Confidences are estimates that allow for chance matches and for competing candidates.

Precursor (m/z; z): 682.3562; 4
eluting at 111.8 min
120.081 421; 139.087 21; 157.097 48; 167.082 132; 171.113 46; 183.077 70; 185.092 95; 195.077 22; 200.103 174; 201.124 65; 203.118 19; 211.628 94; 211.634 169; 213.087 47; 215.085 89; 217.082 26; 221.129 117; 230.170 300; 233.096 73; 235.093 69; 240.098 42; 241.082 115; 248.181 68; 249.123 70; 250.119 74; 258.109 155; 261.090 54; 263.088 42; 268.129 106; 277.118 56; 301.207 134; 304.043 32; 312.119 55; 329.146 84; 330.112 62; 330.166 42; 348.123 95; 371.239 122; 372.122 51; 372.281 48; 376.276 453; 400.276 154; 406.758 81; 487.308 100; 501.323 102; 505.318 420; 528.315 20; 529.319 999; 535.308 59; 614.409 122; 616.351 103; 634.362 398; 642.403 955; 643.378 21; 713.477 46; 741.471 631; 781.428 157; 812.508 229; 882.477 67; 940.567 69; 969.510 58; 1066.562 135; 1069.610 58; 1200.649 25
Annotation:
m/z 376.28: y1
m/z 505.32: y2
m/z 634.36: y3
m/z 781.43: y4
m/z 882.48: y5
m/z 969.51: y6
m/z 1066.56: y7
m/z 301.21: b1
m/z 400.28: b2
m/z 529.32: b3
m/z 642.40: b4
m/z 741.47: b5
m/z 812.51: b6
m/z 940.57: b7
m/z 1069.61: b8
m/z 1200.65: b9
m/z 487.31: y2-H2O
m/z 616.35: y3-H2O
m/z 372.28: a2
m/z 501.32: a3
m/z 614.41: a4
m/z 713.48: a5
m/z 157.10: internal PS-CO
m/z 167.08: internal PS-H2O
m/z 171.11: internal VA
m/z 185.09: internal PS
m/z 200.10: internal AQ
m/z 215.09: internal MT-H2O
m/z 217.08: internal TD
m/z 221.13: internal TF-CO
m/z 233.10: internal MT
m/z 235.09: internal MM-CO
m/z 240.10: internal QE-H2O
m/z 249.12: internal TF
m/z 258.11: internal QE
m/z 261.09: internal EM
m/z 263.09: internal MM
m/z 277.12: internal FE
m/z 329.15: internal AQE
m/z 330.11: internal MTD-H2O
m/z 330.17: internal TDL
m/z 348.12: internal MTD
m/z 120.08: immonium F
m/z 230.17: tag ion
Best hit: [+229.1629]-AVEIVAQEMMTDLPSTFEEK[+229.1629]
Certainty: 99%
Formula: C114[13C]8H198N24[15N]2O39S2
Precursor mass error: -0.1 ppm
Explained intensity: 86%
Backbone bonds with an ion: 16 of 19
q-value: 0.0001
Protein match: Sterol carrier protein 2 (Scp2, P32020)
Protein positions: 251-270
Observed mass: 2725.396 Da
Stretches of unproven order: M10-L13

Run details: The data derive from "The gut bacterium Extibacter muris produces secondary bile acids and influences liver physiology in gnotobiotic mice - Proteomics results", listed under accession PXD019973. Derived from Mus musculus. Sample conditions: material: liver. Protease: trypsin. These spectra were measured on Q Exactive HF.